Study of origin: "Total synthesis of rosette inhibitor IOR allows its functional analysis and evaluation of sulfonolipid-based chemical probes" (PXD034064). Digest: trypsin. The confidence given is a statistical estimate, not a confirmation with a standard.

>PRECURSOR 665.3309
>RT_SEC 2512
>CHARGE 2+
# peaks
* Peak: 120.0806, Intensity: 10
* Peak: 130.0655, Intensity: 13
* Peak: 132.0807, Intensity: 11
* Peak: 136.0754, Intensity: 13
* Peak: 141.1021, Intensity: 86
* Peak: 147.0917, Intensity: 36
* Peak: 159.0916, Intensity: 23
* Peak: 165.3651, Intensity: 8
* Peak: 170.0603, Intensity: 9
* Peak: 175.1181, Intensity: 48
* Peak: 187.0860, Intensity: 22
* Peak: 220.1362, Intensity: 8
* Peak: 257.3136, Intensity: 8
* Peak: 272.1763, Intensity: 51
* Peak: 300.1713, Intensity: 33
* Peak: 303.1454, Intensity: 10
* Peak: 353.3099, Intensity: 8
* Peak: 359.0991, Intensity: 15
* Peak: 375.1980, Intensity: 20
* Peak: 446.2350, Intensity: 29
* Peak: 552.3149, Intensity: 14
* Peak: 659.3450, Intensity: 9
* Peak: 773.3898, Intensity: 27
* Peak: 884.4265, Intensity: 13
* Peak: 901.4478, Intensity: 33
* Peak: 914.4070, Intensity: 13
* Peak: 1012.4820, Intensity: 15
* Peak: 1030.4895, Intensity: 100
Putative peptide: LWEQNNVAAER - 0.98
Mods: none
Calculated mass: 1328.6473 Da
Precursor mass error: -0.0 ppm
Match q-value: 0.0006
Source protein: Ras GTPase-activating protein 1-like (PTSG_00450, F2TWI5)
Position in protein: 636-646
Protein's organism: Salpingoeca rosetta
Order not shown by the fragments: L1-W2, N6-V7, A9-E10
Peak assignments: 175.1181: y1+, 375.1980: y3+, 446.2350: y4+, 659.3450: y6+, 773.3898: y7+, 901.4478: y8+, 1030.4895: y9+, 300.1713: b2+, 884.4265: b7+, 1012.4820: y9-H2O+, 272.1763: a2+, 159.0916: imm. W